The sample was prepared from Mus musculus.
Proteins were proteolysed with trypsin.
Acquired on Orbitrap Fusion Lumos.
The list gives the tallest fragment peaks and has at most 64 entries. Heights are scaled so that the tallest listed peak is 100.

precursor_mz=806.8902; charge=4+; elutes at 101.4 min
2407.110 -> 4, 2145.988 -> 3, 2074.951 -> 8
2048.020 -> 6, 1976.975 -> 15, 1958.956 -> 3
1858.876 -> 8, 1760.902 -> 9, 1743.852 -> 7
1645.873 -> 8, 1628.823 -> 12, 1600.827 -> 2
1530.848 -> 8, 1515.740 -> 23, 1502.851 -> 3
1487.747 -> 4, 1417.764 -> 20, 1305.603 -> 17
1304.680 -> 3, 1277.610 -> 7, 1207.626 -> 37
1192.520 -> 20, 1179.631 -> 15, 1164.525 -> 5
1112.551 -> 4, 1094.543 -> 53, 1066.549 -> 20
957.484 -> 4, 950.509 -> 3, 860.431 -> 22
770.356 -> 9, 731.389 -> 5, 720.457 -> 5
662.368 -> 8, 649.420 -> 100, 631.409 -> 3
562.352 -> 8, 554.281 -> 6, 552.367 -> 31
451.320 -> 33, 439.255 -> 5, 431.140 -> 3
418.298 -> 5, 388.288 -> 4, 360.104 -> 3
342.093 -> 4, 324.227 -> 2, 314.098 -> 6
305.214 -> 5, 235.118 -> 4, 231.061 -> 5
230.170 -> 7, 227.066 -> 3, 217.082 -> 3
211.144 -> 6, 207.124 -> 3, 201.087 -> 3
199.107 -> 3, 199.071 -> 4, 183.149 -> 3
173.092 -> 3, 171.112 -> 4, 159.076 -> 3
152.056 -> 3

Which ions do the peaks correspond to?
[(451.320, "y1"), (552.367, "y2"), (649.420, "y3"), (720.457, "y4"), (950.509, "y6"), (418.298, "b1"), (662.368, "b3"), (1192.520, "b7"), (1305.603, "b8"), (1515.740, "b10"), (1628.823, "b11"), (1743.852, "b12"), (1858.876, "b13"), (2074.951, "b15"), (2145.988, "b16"), (631.409, "y3-H2O"), (731.389, "b4-H3PO4"), (860.431, "b5-H3PO4"), (957.484, "b6-H3PO4"), (1094.543, "b7-H3PO4"), (1207.626, "b8-H3PO4"), (1304.680, "b9-H3PO4"), (1417.764, "b10-H3PO4"), (1530.848, "b11-H3PO4"), (1645.873, "b12-H3PO4"), (1760.902, "b13-H3PO4"), (1976.975, "b15-H3PO4"), (2048.020, "b16-H3PO4"), (2407.110, "b19-H3PO4"), (1164.525, "a7"), (1277.610, "a8"), (1487.747, "a10"), (1600.827, "a11"), (171.112, "internal PT-CO"), (173.092, "internal AE-CO"), (183.149, "internal IP-CO"), (199.071, "internal DT-H2O"), (199.107, "internal PT"), (201.087, "internal AE"), (207.124, "internal PH-CO"), (211.144, "internal IP"), (217.082, "internal DT"), (231.061, "internal DD"), (235.118, "internal PH"), (324.227, "internal IPL"), (342.093, "internal EDD-H2O"), (360.104, "internal EDD"), (431.140, "internal DAED"), (439.255, "internal PLID"), (554.281, "internal PLIDD"), (305.214, "intact tag")]

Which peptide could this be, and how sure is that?
(tmtpro)-IEDS(ph)EPHIPLIDDTDAEDDAPTK(tmtpro), 99%

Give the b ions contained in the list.
b1, b3, b7, b8, b10, b11, b12, b13, b15 and b16.